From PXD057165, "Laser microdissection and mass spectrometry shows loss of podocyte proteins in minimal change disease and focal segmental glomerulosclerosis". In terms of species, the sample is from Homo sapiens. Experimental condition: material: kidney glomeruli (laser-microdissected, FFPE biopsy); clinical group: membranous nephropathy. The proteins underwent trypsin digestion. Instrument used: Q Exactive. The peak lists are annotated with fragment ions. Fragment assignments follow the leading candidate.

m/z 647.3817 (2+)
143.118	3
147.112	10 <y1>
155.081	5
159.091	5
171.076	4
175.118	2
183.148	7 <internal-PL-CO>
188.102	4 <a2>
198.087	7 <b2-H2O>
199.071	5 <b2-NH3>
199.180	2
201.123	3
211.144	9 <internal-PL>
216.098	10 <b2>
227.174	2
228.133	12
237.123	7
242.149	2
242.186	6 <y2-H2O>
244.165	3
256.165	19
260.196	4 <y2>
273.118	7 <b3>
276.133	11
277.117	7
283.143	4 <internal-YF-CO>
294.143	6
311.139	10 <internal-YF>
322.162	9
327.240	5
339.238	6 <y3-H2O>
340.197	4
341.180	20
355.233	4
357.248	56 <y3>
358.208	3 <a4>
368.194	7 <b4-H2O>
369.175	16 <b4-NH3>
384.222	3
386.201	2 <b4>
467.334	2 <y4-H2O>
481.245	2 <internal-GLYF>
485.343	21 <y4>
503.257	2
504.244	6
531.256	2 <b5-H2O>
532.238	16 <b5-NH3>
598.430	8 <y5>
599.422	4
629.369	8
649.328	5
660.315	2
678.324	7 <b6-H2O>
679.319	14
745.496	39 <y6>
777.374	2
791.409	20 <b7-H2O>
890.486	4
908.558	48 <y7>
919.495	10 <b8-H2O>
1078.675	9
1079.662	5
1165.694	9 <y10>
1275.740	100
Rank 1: QSGLYFIKPLK
Estimated probability: 99%
Monoisotopic mass: 1292.7493 Da | Error: -0.3 ppm | Explained intensity: 55% | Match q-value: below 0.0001 | Protein match: Fibrinogen gamma chain (FGG, P02679) | Location: 189-199 | Taxon: Homo sapiens | Precursor neutral mass: 1292.749 Da